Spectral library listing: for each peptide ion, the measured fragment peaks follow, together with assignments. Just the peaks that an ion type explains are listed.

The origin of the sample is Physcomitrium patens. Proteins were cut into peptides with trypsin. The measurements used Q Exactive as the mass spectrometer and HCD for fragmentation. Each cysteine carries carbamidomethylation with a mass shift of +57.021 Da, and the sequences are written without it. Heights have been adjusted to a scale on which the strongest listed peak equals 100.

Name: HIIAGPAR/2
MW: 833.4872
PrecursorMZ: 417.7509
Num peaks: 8
110.072 100 Imm-H
175.119 34 y1
223.155 85 a2
251.149 39 b2
400.225 11 y4
471.270 12 y5
584.355 87 y6
697.430 24 y7
Match probability: 99%

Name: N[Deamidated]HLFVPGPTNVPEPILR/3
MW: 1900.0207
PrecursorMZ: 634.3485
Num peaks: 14
120.081 13 Imm-F
175.118 7 y1
225.098 12 a2
227.103 8 internal-PE
253.091 8 b2
366.174 8 b3
467.227 8 internal-PGPTN
498.339 20 y4
513.247 8 b4
566.292 14 internal-PGPTNV
594.303 9 b5-18
612.315 28 b5
724.436 100 y6
766.391 9 b7
Match probability: 98%

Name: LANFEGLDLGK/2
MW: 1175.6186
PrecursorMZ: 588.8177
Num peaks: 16
120.081 81 Imm-F
129.102 27 y1-18
147.114 16 y1
157.134 100 a2
185.129 71 b2
186.087 16 internal-AN
204.135 30 y2
234.123 30 internal-NF-28
262.117 15 internal-NF
299.171 28 b3
317.217 28 y3
432.242 22 y4
602.346 59 y6
731.390 54 y7
878.462 49 y8
992.513 19 y9
Match probability: 99%

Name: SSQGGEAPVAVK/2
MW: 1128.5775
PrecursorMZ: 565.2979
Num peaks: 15
101.071 100 Imm-Q
129.102 24 y1-18
130.086 26 y1-17
147.077 40 a2
147.113 34 y1
157.061 13 b2-18
175.071 16 b2
198.086 12 internal-SQ-18
216.098 43 internal-SQ
469.259 14 y10-18^2
513.340 44 y5
584.377 36 y6
770.442 17 y8
827.465 58 y9
938.503 21 y10-17
Match probability: 99%

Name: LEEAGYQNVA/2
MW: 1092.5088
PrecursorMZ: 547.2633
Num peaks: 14
101.072 24 Imm-Q
136.076 100 Imm-Y
171.113 27 y2-18
189.122 18 y2
215.139 73 a2
243.134 83 b2
292.130 20 internal-AGY
349.151 24 internal-GYQ
372.176 26 b3
421.170 15 internal-EAGY
500.234 19 b5
663.293 40 b6
791.357 32 b7
905.401 27 b8
Match probability: 99%